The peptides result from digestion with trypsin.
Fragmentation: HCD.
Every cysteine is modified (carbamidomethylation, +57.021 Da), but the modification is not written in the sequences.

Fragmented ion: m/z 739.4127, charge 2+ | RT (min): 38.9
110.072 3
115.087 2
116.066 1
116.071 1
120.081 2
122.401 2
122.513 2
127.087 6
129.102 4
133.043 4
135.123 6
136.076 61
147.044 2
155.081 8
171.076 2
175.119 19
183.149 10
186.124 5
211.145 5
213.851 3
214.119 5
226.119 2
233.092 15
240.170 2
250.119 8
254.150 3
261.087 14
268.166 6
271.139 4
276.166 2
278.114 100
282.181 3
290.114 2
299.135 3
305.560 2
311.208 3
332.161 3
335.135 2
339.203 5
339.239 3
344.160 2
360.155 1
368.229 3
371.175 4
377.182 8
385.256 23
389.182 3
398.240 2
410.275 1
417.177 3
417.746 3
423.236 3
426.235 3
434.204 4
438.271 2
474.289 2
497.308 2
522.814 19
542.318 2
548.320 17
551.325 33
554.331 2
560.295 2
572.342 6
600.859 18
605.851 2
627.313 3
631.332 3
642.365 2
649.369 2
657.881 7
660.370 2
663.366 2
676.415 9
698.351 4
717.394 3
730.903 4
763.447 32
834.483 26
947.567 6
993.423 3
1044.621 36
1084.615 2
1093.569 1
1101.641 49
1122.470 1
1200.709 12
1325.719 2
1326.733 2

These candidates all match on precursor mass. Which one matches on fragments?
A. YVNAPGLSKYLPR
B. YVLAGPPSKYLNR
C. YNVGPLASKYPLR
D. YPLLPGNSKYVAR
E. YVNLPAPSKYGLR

(C)

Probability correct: 99%
Assigned peaks:
y_1	175.119
y_3	385.256
y_4	548.320
y_5	676.415
y_6	763.447
y_7	834.483
y_7^2+	417.746
y_8	947.567
y_8^2+	474.289
y_9	1044.621
y_9^2+	522.814
y_10	1101.641
y_10^2+	551.325
y_11	1200.709
y_11^2+	600.859
y_12^2+	657.881
b_2	278.114
b_3	377.182
b_4	434.204
b_10	1093.569
y_3-17	368.229
y_10-17	1084.615
y_10-18^2+	542.318
y_12-17^2+	649.369
b_2-17	261.087
b_3-17	360.155
b_4-17	417.177
b_6-17	627.313
b_7-17	698.351
a_2	250.119
p-17^2+	730.903
internal GP-28	127.087
internal GP	155.081
internal PL-28	183.149
internal NV-28	186.124
internal PL	211.145
internal NV	214.119
internal VGP	254.150
internal GPL	268.166
internal NVG	271.139
internal PLA	282.181
internal GPLA	339.203
internal PLASK	497.308
internal PLASKY	660.370
Y immonium	136.076